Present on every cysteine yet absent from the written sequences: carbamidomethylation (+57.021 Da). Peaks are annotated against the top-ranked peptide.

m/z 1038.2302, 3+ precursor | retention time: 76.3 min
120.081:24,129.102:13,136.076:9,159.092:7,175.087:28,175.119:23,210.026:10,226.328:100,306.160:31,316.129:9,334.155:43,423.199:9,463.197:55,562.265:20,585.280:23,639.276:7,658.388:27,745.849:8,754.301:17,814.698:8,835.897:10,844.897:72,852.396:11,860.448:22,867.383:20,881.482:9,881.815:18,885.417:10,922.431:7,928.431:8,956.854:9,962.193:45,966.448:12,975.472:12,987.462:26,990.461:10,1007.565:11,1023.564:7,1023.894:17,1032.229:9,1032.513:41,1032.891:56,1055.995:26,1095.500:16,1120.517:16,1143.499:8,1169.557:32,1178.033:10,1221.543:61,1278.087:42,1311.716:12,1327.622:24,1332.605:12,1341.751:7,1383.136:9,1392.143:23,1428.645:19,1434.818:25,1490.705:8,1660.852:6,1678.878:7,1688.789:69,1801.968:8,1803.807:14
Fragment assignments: y1 175.12, y13 1434.82, y16 1801.97, y18^2+ 1007.57, y25^3+ 962.19, b11 1311.72, b14 1678.88, b14-H2O 1660.85, precursor-H2O^3+ 1032.23
Assignment: LDLERETIELVHTEPTNVAQLPSRVPR (low, 60%)
Neutral mass: 3111.669 Da

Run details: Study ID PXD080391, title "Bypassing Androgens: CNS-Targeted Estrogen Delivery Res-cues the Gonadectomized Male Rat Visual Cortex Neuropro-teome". The specimen is from Rattus norvegicus. Recorded for this sample: strain: Brown Norway; material: visual cortex. Protein cleavage by trypsin. Note that the instrument was Orbitrap Exploris 480.